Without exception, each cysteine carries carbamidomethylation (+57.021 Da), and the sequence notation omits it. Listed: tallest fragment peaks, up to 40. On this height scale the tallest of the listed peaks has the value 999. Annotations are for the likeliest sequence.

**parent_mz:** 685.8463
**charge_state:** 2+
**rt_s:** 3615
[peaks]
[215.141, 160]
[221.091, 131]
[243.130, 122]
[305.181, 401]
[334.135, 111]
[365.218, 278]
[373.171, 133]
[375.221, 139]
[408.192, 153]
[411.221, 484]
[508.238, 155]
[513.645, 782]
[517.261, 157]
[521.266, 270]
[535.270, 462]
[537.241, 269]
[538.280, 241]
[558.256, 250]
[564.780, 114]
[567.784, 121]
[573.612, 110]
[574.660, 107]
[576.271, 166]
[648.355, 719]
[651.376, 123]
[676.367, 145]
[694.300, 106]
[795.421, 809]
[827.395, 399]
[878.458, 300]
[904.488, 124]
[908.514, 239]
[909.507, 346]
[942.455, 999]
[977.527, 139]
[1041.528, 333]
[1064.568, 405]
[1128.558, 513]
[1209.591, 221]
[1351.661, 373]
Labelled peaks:
305.181	y3
535.270	y5
648.355	y6
795.421	y7
942.455	y8
1041.528	y9
521.266	y9²⁺
1128.558	y10
564.780	y10²⁺
243.130	b2
576.271	b5
517.261	y5-H2O
878.458	y8-CH4SO
977.527	y9-CH4SO
411.221	b4-H2O
558.256	b5-H2O
215.141	a2
408.192	int M(ox)FI
Likeliest peptide: ELSVM(ox)FIETSAK - 0.99
Elemental formula: C60H99N13O21S
Calculated mass: 1369.6799 Da
Precursor error: -1.4 ppm
Bonds covered: 7 of 11
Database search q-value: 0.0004
Species: Bos taurus

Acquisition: Biological source: Bos taurus. Proteolytic enzyme: trypsin. MS instrument: timsTOF Pro.